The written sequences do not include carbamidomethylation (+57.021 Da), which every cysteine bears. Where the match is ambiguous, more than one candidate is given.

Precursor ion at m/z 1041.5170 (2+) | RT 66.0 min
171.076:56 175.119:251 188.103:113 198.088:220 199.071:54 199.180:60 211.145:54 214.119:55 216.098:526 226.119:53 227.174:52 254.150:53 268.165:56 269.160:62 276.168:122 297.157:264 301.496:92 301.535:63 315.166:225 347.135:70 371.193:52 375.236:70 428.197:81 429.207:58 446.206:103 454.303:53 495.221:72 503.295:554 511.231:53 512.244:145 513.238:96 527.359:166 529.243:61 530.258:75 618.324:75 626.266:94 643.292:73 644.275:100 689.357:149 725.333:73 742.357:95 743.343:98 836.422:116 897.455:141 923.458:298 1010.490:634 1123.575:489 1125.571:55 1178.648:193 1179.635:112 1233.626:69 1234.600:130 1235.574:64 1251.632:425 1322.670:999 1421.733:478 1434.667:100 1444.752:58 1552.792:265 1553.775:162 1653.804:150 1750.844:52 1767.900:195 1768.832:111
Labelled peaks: 175.12 -> y1 +R, 276.17 -> y2 +T, 375.24 -> y3 +V, 503.30 -> y4 +Q, 618.32 -> y5 +D, 689.36 -> y6 +A, 836.42 -> y7 +F, 923.46 -> y8 +S, 1010.49 -> y9 +S, 1123.58 -> y10 +L, 1251.63 -> y11 +Q, 1322.67 -> y12 +A, 1421.73 -> y13 +V, 1552.79 -> y14 +M, 216.10 -> b2 +NT, 315.17 -> b3 +V, 429.21 -> b4 +N, 530.26 -> b5 +T, 1233.63 -> y11-H2O, 1234.60 -> y11-NH3, 1750.84 -> y16-NH3, 198.09 -> b2-H2O, 199.07 -> b2-NH3, 297.16 -> b3-H2O, 512.24 -> b5-H2O, 643.29 -> b6-H2O, 644.28 -> b6-NH3, 742.36 -> b7-H2O, 743.34 -> b7-NH3, 188.10 -> a2, 214.12 -> VN internal, 446.21 -> VNTM internal
Peptide candidates:
1. NTVNTMVAQLSSFADQVTR | 99%
Monoisotopic mass: 2081.0212 Da; Explained intensity: 72%; Bond coverage: 17 of 18; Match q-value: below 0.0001; Protein match: histidine kinase (OGH68_27195, A0ABY6IFS0); Location: 538-556; Protein's organism: Streptomyces peucetius; Neutral mass: 2081.019 Da; Residues whose order the peaks leave open: N1-T2

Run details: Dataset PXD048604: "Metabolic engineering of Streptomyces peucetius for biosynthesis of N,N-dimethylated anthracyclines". Sample from Streptomyces peucetius subsp. caesius. Digestion enzyme: trypsin. Fragmentation was carried out by HCD, with Q Exactive HF as the instrument.